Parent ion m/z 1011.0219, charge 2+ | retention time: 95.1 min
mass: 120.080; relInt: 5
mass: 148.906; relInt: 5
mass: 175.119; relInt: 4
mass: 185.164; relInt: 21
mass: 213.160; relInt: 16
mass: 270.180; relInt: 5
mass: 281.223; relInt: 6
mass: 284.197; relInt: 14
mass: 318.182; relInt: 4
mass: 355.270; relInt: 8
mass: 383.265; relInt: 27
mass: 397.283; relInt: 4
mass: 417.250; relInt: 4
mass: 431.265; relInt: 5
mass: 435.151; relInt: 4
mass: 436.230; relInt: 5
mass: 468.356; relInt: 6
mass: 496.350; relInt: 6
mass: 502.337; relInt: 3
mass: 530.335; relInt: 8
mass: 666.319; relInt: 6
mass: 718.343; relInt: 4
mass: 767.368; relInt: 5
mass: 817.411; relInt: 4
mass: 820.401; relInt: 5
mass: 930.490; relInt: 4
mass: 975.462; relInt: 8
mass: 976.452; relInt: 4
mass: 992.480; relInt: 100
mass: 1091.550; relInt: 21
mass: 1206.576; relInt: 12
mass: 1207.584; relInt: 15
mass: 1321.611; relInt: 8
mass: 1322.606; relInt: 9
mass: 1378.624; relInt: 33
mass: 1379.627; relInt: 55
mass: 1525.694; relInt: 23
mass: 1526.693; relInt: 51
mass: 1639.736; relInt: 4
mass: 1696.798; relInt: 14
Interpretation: IVIGLFGDDVPQTTENFR
Confidence in the match: 99%
Molecular formula: C91H141N23O29; Cleavages seen: 12 of 17; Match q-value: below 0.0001; Protein's organism: Pisum sativum; Precursor neutral mass: 2020.029 Da; Residues whose order the peaks leave open: I1-V2, I3-G4, P11-Q12, T14-E15, N16-F17
Fragment matches:
120.080,F immonium
175.119,y1
185.164,a2
213.160,b2
270.180,int(VIG)
284.197,int(IGL)
318.182,int(GLF)
355.270,a4
383.265,b4
431.265,int(IGLF)
435.151,int(FGDD)
436.230,y3
468.356,a5
496.350,b5
666.319,y5
767.368,y6
930.490,b9
975.462,y8-17
992.480,y8
1091.550,y9
1206.576,y10
1207.584,y10+i
1321.611,y11
1322.606,y11+i
1378.624,y12
1379.627,y12+i
1525.694,y13

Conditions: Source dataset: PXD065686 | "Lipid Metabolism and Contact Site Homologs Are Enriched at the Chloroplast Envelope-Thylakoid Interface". Organism(s): Lathyrus oleraceus. Conditions of this sample: material: chloroplast membrane fraction; extract: sucrose gradient membrane fraction, in-gel tryptic digest. Digestion of the proteins employed trypsin. Recorded on Orbitrap Eclipse.